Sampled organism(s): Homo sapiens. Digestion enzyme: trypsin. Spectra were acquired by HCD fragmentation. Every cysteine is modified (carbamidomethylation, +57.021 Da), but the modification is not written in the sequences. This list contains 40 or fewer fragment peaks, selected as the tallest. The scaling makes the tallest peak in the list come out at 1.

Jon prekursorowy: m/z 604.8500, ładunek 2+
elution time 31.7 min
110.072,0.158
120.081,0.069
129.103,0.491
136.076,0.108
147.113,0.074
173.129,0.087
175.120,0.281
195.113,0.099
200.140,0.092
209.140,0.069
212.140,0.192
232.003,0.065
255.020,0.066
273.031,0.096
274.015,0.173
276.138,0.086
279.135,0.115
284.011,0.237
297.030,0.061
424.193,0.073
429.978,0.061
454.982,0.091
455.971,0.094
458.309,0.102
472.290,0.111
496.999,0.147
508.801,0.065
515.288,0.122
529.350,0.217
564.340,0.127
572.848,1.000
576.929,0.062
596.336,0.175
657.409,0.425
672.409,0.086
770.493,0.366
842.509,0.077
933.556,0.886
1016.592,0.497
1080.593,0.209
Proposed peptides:
1) KM[Oxidation]YLQAAIVR (prob. 99%)
Modifications: oxidation on M2
Precursor mass error: +8.9 ppm
Source protein: Cullin-2 (CUL2, Q13617)
Position in protein: 677-686
Species: Homo sapiens
Precursor neutral mass: 1207.685 Da
Residues the ladder does not order: A7-V9
Peak labels: 175.120 [y1], 458.309 [y4], 529.350 [y5], 657.409 [y6], 770.493 [y7], 933.556 [y8], 1080.593 [y9], 276.138 [b2], 1016.592 [y9-CH4SO], 212.140 [b2-CH4SO], 572.848 [prec-CH4SO++], 596.336 [prec-NH3++], 424.193 [internal M[Oxidation]YL], 136.076 [Imm-Y]